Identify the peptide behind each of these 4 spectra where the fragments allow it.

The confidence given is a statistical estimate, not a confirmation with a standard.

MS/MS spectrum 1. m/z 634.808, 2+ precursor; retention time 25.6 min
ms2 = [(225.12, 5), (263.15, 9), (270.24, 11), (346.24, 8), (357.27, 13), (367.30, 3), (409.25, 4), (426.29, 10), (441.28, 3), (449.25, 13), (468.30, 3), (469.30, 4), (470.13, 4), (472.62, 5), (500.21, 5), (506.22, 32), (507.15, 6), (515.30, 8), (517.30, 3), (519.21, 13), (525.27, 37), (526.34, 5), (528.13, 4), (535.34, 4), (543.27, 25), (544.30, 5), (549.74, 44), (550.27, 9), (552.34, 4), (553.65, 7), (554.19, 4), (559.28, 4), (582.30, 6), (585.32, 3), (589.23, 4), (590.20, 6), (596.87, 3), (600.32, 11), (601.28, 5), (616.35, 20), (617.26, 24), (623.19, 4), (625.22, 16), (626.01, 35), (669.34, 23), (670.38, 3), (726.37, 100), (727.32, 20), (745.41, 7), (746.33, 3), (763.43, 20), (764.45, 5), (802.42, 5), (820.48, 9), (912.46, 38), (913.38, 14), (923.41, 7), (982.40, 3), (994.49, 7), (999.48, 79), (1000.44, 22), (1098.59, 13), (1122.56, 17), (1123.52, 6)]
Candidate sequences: {"GIVSWGYGCAQK": 0.99}
Matched intensity: 77%
Bonds covered: 10 of 11
Measured neutral mass: 1267.601 Da
Matched peaks:
270.24 → b3
346.24 → y3
357.27 → b4
449.25 → y4
506.22 → y5
507.15 → y5 iso1
515.30 → a5
525.27 → b5-H2O
543.27 → b5
544.30 → b5 iso1
549.74 → y10^2
582.30 → b6-H2O
600.32 → b6
601.28 → b6 iso1
626.01 → precursor-H2O^2
669.34 → y6
670.38 → y6 iso1
726.37 → y7
727.32 → y7 iso1
745.41 → b7-H2O
746.33 → b7-H2O iso1
763.43 → b7
764.45 → b7 iso1
802.42 → b8-H2O
820.48 → b8
912.46 → y8
913.38 → y8 iso1
923.41 → b9
982.40 → y9-NH3
994.49 → b10
999.48 → y9
1000.44 → y9 iso1
1098.59 → y10
1122.56 → b11
1123.52 → b11 iso1

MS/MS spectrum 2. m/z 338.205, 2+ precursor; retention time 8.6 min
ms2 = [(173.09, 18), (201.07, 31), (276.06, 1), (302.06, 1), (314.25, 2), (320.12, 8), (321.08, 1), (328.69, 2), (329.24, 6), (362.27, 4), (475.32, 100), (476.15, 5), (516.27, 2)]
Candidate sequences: {"TVLSGAK": 0.60, "none of these": 0.40}
Measured neutral mass: 674.395 Da
Matched peaks:
173.09 → a2
201.07 → b2
314.25 → b3
329.24 → precursor-H2O^2
362.27 → y4
475.32 → y5
476.15 → y5 iso1

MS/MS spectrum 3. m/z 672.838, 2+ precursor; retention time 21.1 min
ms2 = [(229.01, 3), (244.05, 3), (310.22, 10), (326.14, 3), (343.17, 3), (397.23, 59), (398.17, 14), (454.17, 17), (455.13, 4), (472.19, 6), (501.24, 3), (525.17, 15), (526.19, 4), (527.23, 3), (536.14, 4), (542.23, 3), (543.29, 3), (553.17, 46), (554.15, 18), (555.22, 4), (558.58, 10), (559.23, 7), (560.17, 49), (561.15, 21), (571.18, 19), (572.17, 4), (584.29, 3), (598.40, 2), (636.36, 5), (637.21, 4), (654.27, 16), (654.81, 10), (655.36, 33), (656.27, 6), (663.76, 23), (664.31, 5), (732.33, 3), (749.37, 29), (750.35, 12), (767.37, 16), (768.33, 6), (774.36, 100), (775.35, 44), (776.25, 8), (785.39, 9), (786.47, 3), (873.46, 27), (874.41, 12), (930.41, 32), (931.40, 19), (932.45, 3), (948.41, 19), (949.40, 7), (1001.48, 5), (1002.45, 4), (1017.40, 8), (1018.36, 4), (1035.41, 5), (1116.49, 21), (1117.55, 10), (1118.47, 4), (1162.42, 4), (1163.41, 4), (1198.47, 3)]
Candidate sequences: {"EVDQVTLYSYK": 0.99}
Matched intensity: 75%
Bonds covered: 8 of 10
From protein: Inter-alpha-trypsin inhibitor heavy chain H2 (ITIH2, P19823)
Species: Homo sapiens
Measured neutral mass: 1343.661 Da
Matched peaks:
229.01 → b2
310.22 → y2
326.14 → b3-H2O
397.23 → y3
398.17 → y3 iso1
454.17 → b4-H2O
472.19 → b4
501.24 → y8^2
542.23 → y4-H2O
553.17 → b5-H2O
554.15 → b5-H2O iso1
558.58 → y9^2
560.17 → y4
561.15 → y4 iso1
571.18 → b5
572.17 → b5 iso1
654.27 → b6-H2O
663.76 → precursor-H2O^2
767.37 → b7-H2O
774.36 → y6
775.35 → y6 iso1
785.39 → b7
786.47 → b7 iso1
873.46 → y7
874.41 → y7 iso1
930.41 → b8-H2O
948.41 → b8
949.40 → b8 iso1
1001.48 → y8
1002.45 → y8 iso1
1017.40 → b9-H2O
1035.41 → b9
1116.49 → y9
1117.55 → y9 iso1
1198.47 → b10

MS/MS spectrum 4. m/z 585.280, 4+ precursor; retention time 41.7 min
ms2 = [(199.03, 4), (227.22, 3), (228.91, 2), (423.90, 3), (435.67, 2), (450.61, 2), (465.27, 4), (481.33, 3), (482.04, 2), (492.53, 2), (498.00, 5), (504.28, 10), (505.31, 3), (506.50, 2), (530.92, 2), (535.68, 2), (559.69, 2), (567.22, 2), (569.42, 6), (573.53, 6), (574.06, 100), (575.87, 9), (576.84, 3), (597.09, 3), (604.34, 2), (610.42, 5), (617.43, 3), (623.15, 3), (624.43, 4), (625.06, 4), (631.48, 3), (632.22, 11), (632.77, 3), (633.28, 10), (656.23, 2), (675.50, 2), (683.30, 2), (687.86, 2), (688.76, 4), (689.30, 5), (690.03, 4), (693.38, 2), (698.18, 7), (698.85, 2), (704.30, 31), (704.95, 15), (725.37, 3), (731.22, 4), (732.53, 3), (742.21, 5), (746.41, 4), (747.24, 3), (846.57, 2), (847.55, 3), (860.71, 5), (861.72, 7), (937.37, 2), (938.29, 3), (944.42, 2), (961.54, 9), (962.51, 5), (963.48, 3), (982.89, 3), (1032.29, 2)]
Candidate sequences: {"SVCTLQITDTTGSHQFPAM[+15.9949]QR as its M+1 isotope": 0.40, "none of these": 0.60}
Measured neutral mass: 2337.091 Da (M+1 peak)
Matched peaks:
504.28 → b5
505.31 → b5 iso1
632.22 → b6
746.41 → y13^2
846.57 → b8
961.54 → b9
962.51 → b9 iso1

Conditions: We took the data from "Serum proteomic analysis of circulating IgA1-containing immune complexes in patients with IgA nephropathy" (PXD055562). Sample from Homo sapiens. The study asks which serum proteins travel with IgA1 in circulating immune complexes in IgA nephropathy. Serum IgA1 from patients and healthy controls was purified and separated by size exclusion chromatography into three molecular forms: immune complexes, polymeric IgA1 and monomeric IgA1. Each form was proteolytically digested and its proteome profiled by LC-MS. Protein digestion was performed with trypsin. The instrument used was LTQ Orbitrap Velos. Expect fragment mass errors of up to 0.5 m/z.